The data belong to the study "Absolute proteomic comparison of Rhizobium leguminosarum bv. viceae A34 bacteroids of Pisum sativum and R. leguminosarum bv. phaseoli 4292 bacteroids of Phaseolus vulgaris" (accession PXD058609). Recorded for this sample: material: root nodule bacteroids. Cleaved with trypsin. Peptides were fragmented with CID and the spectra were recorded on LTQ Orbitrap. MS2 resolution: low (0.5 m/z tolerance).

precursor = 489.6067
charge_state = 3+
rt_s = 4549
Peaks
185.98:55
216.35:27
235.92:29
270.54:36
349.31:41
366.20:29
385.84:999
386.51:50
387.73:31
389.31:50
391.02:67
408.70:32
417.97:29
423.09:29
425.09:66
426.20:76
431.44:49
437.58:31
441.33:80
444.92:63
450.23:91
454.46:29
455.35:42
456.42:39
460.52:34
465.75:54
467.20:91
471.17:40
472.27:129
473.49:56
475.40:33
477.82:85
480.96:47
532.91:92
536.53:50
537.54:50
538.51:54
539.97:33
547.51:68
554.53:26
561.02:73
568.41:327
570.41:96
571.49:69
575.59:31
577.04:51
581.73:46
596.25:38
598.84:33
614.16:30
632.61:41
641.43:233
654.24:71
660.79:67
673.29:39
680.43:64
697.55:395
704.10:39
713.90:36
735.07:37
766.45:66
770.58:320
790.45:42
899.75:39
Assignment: ANPTALEPWLAGVK
Confidence in the match: 0.90
Molecular formula: C68H107N17O19
Precursor mass error: +3.6 ppm
Intensity explained: 47%
Bond coverage: 4 of 13
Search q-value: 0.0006
Organism: Rhizobium leguminosarum
Precursor neutral mass: 1465.798 Da
Fragment ions:
m/z 385.84: y7++
m/z 441.33: y8-H2O++
m/z 450.23: y8++
m/z 455.35: b5
m/z 568.41: b6
m/z 641.43: y12++
m/z 697.55: b7
m/z 770.58: y7